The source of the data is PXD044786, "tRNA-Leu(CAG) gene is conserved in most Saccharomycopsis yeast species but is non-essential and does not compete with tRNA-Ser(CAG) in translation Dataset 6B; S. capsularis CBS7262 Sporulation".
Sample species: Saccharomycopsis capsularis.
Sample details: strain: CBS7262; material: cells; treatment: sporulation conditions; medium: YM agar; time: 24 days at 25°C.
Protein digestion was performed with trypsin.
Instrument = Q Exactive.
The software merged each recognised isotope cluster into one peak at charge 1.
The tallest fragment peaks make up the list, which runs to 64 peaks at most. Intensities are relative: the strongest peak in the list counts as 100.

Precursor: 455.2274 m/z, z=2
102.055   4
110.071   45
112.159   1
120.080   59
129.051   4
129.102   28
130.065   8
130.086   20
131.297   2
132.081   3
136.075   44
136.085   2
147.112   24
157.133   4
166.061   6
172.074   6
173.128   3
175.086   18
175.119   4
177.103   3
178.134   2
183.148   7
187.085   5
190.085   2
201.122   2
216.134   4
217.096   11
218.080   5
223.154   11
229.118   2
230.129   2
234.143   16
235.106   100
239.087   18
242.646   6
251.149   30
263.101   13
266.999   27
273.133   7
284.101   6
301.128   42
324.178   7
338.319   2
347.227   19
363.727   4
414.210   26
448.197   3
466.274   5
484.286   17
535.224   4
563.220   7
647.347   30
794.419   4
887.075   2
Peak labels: 147.112 -> y1; 234.143 -> y2; 347.227 -> y3; 484.286 -> y4; 242.646 -> y4++; 647.347 -> y5; 324.178 -> y5++; 794.419 -> y6; 263.101 -> b2; 563.220 -> b4; 129.102 -> y1-H2O; 130.086 -> y1-NH3; 216.134 -> y2-H2O; 466.274 -> y4-H2O; 235.106 -> a2; 535.224 -> a4; 173.128 -> internal-LS-CO; 201.122 -> internal-LS; 223.154 -> internal-HL-CO; 251.149 -> internal-HL; 273.133 -> internal-YH-CO; 301.128 -> internal-YH; 414.210 -> internal-YHL; 448.197 -> internal-FYH; 110.071 -> immonium H; 120.080 -> immonium F; 136.075 -> immonium Y
Potential peptides:
1) DFYHLSK	high, 99%
Mods: none
Intensity explained: 78%
Precursor neutral mass: 908.440 Da